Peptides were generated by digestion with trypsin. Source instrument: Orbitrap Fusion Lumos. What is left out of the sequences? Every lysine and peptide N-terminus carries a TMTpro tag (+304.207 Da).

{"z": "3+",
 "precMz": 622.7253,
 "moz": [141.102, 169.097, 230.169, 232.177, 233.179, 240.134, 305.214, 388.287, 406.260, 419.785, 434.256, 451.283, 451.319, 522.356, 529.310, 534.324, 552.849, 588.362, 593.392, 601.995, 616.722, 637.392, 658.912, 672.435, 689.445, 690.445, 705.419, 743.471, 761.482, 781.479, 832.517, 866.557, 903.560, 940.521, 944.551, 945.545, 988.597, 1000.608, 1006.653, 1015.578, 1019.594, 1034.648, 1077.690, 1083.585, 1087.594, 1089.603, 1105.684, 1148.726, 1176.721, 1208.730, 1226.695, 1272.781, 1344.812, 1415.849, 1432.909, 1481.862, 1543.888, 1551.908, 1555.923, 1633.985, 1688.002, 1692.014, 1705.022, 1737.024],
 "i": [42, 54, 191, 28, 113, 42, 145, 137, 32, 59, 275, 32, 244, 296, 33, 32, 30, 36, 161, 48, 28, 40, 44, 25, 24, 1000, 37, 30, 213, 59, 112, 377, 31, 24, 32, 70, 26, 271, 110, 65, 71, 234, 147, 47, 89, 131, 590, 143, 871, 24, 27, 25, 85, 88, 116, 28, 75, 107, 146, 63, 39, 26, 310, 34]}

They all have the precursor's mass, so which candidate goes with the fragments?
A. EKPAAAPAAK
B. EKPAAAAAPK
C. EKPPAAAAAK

Answer A: EKPAAAPAAK. Matched b and y fragment ions: 17 for A, 13 for B and 11 for C.

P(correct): 99%
Assignments: y4 690.45, b6 1176.72, b5 1105.68, b2 866.56, y2 522.36, b1 434.26, y8 1000.61, y1 451.32, b4 1034.65, y5 761.48, y3 593.39, a5 1077.69, whole tag 305.21, a6 1148.73, y9 1432.91, y6 832.52, a4 1006.65, b9 1415.85, b8 1344.81, int. PA 169.10, int. PAA 240.13, int. PA-CO 141.10, b7++ 637.39, a1 406.26, y7 903.56, p-H2O+++ 616.72, y4-H2O 672.44